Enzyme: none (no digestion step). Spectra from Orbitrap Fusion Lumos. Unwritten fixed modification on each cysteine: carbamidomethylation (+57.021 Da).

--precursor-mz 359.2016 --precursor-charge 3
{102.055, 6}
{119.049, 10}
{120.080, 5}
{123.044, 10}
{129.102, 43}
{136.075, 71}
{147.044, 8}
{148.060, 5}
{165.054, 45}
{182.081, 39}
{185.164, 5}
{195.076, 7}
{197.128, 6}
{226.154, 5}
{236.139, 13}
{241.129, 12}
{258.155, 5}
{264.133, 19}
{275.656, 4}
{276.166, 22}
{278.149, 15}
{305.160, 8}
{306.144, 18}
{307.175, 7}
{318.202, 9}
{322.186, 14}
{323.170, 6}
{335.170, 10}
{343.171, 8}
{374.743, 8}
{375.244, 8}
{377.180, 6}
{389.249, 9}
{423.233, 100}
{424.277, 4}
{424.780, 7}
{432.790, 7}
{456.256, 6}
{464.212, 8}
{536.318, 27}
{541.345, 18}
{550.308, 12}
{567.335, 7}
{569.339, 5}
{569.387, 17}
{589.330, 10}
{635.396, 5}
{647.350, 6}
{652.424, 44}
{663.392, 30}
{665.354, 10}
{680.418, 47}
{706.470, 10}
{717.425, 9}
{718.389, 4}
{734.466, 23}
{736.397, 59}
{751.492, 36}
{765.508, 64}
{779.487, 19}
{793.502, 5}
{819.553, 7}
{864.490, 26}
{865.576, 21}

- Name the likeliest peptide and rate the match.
  NPKAEITRF
Conf.: almost certain

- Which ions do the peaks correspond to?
  102.055: imm. E, 120.080: imm. F, 195.076: b2-NH3, 305.160: y2-NH3, 322.186: y2, 323.170: b3-NH3, 423.233: y3, 536.318: y4, 647.350: y5-H2O, 665.354: y5, 718.389: y6-H2O, 736.397: y6, 864.490: y7

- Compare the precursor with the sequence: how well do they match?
  Against the calculated m/z of 359.2013, the error is +0.7 ppm.

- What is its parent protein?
  WW domain-binding protein 11 (WBP11, Q9Y2W2, Homo sapiens), residues 570 to 578.